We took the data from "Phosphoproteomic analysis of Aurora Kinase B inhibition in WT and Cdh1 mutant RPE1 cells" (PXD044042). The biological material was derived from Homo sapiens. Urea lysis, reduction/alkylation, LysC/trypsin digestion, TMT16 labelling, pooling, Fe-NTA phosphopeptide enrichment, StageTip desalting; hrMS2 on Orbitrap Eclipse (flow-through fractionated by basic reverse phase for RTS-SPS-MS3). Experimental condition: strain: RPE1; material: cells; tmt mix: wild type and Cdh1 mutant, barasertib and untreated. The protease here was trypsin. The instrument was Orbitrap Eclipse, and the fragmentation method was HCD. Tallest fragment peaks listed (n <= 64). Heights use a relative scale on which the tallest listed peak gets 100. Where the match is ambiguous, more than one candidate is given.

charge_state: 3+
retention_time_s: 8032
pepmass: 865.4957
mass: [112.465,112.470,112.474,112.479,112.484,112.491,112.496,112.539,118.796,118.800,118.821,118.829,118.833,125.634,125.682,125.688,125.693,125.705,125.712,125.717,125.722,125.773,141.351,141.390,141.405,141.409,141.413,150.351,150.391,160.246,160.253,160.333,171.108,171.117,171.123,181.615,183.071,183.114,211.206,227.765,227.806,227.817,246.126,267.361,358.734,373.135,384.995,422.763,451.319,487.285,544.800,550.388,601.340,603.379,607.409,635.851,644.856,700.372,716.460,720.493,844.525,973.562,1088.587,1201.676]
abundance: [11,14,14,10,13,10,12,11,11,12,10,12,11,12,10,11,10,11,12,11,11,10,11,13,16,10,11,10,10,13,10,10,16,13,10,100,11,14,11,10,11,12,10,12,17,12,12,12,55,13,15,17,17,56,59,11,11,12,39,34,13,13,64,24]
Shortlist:
1. [TMTpro]-AGGILQEDISEAC[Carbamidomethyl]LILGVK[TMTpro] (confidence 0.99)
Modifications: a TMTpro tag on the N-terminus, carbamidomethylation on C13 and a TMTpro tag on K19
Formula: C102[13C]14H198N24[15N]4O35S
Precursor mass error: +0.3 ppm
Share of listed intensity explained: 35%
Cleavages seen: 10 of 18
Organism: Homo sapiens
Measured neutral mass: 2593.465 Da
Order not fixed by the main ion series: A1-I4, S10-I15
Interpreted peaks: 373.135 internal QED; 451.319 y1+; 550.388 y2+; 603.379 b4+; 607.409 y3+; 716.460 b5+; 720.493 y4+; 844.525 b6+; 973.562 b7+; 1088.587 b8+; 1201.676 b9+